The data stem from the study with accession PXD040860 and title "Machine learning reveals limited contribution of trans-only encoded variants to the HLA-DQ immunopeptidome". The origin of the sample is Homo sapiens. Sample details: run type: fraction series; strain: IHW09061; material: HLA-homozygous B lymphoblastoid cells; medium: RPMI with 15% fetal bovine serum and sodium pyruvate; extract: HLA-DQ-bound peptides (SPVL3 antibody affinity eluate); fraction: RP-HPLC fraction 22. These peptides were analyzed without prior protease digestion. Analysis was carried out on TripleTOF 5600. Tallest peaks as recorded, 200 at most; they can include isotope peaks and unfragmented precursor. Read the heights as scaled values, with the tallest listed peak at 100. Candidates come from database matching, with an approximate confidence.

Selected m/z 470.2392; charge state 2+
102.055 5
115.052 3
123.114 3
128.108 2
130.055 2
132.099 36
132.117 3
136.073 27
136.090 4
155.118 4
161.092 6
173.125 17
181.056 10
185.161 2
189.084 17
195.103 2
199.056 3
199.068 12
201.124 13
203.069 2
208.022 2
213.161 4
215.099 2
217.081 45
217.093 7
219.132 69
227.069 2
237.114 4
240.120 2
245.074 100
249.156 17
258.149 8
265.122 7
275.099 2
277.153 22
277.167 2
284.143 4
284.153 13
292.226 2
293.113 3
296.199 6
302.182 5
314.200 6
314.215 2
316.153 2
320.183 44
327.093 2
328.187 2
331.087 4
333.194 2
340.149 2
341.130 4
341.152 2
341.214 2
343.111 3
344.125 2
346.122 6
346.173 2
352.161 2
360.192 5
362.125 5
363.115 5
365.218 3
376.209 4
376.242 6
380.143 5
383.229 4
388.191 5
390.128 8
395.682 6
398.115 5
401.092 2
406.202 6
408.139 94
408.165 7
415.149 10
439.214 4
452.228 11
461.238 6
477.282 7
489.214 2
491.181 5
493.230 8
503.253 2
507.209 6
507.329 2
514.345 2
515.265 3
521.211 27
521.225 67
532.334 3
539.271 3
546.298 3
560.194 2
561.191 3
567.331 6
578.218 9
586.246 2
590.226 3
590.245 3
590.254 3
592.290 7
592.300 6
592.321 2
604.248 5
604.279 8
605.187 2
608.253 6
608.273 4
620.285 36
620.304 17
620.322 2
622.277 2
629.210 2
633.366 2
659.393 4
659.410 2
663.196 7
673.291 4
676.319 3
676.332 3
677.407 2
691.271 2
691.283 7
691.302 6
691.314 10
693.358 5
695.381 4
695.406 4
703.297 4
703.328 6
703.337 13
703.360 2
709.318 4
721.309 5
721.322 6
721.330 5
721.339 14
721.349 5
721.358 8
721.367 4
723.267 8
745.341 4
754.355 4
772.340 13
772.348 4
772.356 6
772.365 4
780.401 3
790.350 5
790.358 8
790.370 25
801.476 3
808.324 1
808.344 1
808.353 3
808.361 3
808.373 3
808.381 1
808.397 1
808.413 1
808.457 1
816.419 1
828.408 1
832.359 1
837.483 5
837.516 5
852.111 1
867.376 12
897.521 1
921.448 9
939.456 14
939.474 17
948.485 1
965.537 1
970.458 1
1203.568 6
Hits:
  DEYLVTSI [near certain, 99%]
Molecular formula: C42H66N8O16
Precursor error: +4.4 ppm
Share of listed intensity explained: 52%
Cleavages seen: 6 of 7
Observed mass: 938.464 Da
Order not shown by the fragments: D1-E2
Ion assignments:
y(1) 132.099
y(2) 219.132
y(3) 320.183
y(5) 532.334
y(6) 695.406
b(2) 245.074
b(3) 408.139
b(4) 521.225
b(5) 620.285
b(6) 721.339
b(7) 808.373
y(2)-H2O 201.124
y(3)-H2O 302.182
y(6)-H2O 677.407
b(2)-H2O 227.069
b(3)-H2O 390.128
b(6)-H2O 703.328
b(7)-H2O 790.358
a(2) 217.081
a(3) 380.143
a(4) 493.230
a(5) 592.300
precursor-H2O^2+ 461.238
precursor 939.456
internal TS-CO 161.092
internal LV-CO 185.161
internal TS 189.084
internal LV 213.161
internal YL-CO 249.156
internal EY-CO 265.122
internal EY-H2O 275.099
internal YL 277.153
internal EY 293.113
internal EYL-H2O 388.191
internal EYL 406.202
Imm-E 102.055
Imm-Y 136.073